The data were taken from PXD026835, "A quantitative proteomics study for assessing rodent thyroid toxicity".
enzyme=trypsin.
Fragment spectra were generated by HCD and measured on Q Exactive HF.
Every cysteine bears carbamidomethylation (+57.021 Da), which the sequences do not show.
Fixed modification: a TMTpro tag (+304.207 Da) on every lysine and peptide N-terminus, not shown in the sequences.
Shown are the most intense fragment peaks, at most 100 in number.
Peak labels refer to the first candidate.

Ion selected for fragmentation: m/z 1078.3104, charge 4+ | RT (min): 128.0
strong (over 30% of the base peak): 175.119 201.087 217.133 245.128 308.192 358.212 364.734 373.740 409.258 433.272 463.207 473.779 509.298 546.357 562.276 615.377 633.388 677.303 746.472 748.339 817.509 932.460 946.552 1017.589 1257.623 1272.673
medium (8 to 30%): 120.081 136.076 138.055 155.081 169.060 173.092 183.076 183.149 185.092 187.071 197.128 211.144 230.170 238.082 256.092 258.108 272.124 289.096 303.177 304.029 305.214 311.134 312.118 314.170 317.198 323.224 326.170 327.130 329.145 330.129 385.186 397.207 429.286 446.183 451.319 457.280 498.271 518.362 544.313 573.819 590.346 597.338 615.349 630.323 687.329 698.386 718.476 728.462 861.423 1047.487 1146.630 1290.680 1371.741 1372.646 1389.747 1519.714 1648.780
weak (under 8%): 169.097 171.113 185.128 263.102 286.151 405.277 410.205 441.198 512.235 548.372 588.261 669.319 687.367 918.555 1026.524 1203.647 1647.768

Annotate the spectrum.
{"175.12": "y1+", "303.18": "y2+", "463.21": "y3+", "562.28": "y4+", "677.30": "y5+", "748.34": "y6+", "861.42": "y7+", "932.46": "y8+", "1047.49": "y9+", "1257.62": "y11+", "1372.65": "y12+", "1519.71": "y13+", "1647.77": "y15+", "433.27": "b1+", "546.36": "b2+", "633.39": "b3+", "746.47": "b4+", "817.51": "b5+", "946.55": "b6+", "1017.59": "b7+", "1146.63": "b8+", "1203.65": "b9+", "1290.68": "b10+", "1389.75": "b11+", "286.15": "y2-NH3+", "446.18": "y3-NH3+", "615.38": "b3-H2O+", "728.46": "b4-H2O+", "1272.67": "b10-H2O+", "1371.74": "b11-H2O+", "405.28": "a1+", "518.36": "a2+", "718.48": "a4+", "918.56": "a6+", "155.08": "internal AT-H2O", "169.06": "internal EG-H2O", "171.11": "internal LG", "173.09": "internal AT", "183.08": "internal AE-H2O", "183.15": "internal PL-CO", "185.13": "internal LA", "187.07": "internal EG", "197.13": "internal VP", "201.09": "internal AE", "211.14": "internal PL", "217.13": "internal PF-CO", "245.13": "internal PF", "258.11": "internal AEG", "263.10": "internal FD", "272.12": "internal AEA", "289.10": "internal CQ", "312.12": "internal EAE-H2O", "314.17": "internal LAE", "326.17": "internal DPL", "330.13": "internal EAE", "358.21": "internal PFL", "397.21": "internal PLDA", "441.20": "internal DPLD", "457.28": "internal VPFL", "544.31": "internal PFLVS", "615.35": "internal PFLVSA", "120.08": "imm(F)", "305.21": "whole tag", "1648.78": "y15+ isotope"}

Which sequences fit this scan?
  QISLAEAEGSVPFLVSATSGTTVLGAFDPLDAIADVCQR, probability 99%

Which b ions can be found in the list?
b1, b2, b3, b4, b5, b6, b7, b8, b9, b10 and b11.

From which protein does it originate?
Cysteine sulfinic acid decarboxylase (Csad, Q64611), residues 227 to 265.